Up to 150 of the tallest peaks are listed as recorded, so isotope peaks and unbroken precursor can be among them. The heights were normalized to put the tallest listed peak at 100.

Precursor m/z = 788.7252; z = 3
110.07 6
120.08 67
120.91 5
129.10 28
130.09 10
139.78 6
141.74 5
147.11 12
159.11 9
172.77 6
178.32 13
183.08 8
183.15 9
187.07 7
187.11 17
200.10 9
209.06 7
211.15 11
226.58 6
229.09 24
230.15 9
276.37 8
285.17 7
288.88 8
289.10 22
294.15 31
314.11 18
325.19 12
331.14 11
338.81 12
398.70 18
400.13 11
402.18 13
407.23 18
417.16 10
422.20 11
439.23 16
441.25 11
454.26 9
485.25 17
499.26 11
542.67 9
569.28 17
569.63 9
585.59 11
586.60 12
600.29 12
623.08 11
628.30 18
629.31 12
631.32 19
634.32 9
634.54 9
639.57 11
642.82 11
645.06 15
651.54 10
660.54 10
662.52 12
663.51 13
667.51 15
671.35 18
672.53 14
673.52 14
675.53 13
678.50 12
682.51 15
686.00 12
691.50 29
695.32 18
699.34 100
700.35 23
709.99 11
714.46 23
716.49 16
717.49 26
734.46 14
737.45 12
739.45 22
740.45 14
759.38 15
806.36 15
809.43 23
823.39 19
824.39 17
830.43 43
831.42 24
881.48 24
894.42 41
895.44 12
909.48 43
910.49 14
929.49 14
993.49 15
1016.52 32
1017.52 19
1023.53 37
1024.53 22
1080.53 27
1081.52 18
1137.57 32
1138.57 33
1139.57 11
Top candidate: VDQREAPLNNFSVAQC(cam)QLM(ox)K
Assignment confidence: 99%
Modified residues: carbamidomethylation on C16 and oxidation on M19 | Monoisotopic mass: 2363.1362 Da | Intensity explained: 53% | Backbone bonds with an ion: 13 of 19 | Species: Homo sapiens | Neutral mass: 2363.154 Da | Termini: one end was not made by the enzyme | Order not shown by the fragments: V1-E5, Q15-Q17
Identified fragments: 120.08 F immonium, 129.10 y1-H2O, 130.09 y1-NH3, 147.11 y1, 187.11 a2, 230.15 y2-CH4SO, 294.15 y2, 325.19 internal-PLN, 398.70 b7++, 402.18 internal-C(cam)QL, 407.23 y3, 417.16 internal-QC(cam)Q, 439.23 internal-PLNN, 485.25 internal-QREA, 569.28 b10++, 628.30 b5, 629.31 b5 isotope, 631.32 y5-CH4SO, 642.82 b11++, 671.35 a6, 699.34 b6, 700.35 b6 isotope, 806.36 y6-NH3, 823.39 y6, 824.39 y6 isotope, 881.48 a8, 894.42 y7, 909.48 b8, 910.49 b8 isotope, 929.49 y8-CH4SO, 993.49 y8, 1016.52 y9-CH4SO, 1017.52 y9-CH4SO isotope, 1023.53 b9, 1024.53 b9 isotope, 1080.53 y9, 1081.52 y9 isotope, 1137.57 b10, 1138.57 b10 isotope, 1139.57 b10 2nd isotope

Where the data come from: Species sampled: Homo sapiens. Sample details: strain: HEK293T; material: cells; genotype: HA-AKT1 overexpression; time: 48 h post transfection; extract: HA immunoprecipitation, AKT1 gel band. Digest: trypsin. Mass spectrometer Orbitrap Fusion Lumos, fragmentation HCD.